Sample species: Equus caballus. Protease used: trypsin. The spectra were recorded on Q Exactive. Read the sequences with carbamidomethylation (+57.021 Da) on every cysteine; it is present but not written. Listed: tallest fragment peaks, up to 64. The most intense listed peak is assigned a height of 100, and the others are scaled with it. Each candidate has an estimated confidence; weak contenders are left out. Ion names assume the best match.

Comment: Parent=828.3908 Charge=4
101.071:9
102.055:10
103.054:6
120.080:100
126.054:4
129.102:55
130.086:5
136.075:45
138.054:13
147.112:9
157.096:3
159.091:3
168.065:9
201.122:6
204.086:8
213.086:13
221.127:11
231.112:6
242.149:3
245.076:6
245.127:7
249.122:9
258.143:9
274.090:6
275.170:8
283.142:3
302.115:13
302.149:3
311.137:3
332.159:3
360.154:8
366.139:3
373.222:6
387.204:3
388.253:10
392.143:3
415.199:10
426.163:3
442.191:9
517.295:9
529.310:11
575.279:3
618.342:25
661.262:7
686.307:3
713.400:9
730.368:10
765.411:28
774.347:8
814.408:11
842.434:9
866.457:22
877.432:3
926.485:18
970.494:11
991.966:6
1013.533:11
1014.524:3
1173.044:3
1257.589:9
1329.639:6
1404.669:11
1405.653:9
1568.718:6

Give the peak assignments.
y1	147.112
y2	275.170
y3	388.253
y4	517.295
y5	618.342
y6	765.411
y7	866.457
y8	1013.533
y10	1257.589
y11	1404.669
b2	157.096
b5	529.310
b7	713.400
b8	842.434
b9	970.494
b12	1329.639
y1-NH3	130.086
y2-NH3	258.143
y26-H2O²⁺	1568.718
a2	129.102
PD internal	213.086
FT-CO internal	221.127
FT-H2O internal	231.112
LQ internal	242.149
DE internal	245.076
PF internal	245.127
FT internal	249.122
YF-CO internal	283.142
PGM(+15.99) internal	302.115
FPG internal	302.149
YF internal	311.137
FPS internal	332.159
PDF internal	360.154
KPF internal	373.222
FDE internal	392.143
PGM(+15.99)I internal	415.199
YFD internal	426.163
PSEQ internal	442.191
PDFPGM(+15.99) internal	661.262
PFPSEQ internal	686.307
immonium Q	101.071
immonium E	102.055
immonium F	120.080
immonium Y	136.075

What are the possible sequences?
GVKPFPSEQPDFPGM(+15.99)IYFDEFTFTELQK, 0.95

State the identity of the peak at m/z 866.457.
At m/z 866.457: y7, corresponding to the last 7 residues (TFTELQK), charge 1+.

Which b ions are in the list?
b2, b5, b7, b8, b9 and b12.

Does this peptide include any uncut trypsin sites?
There are none.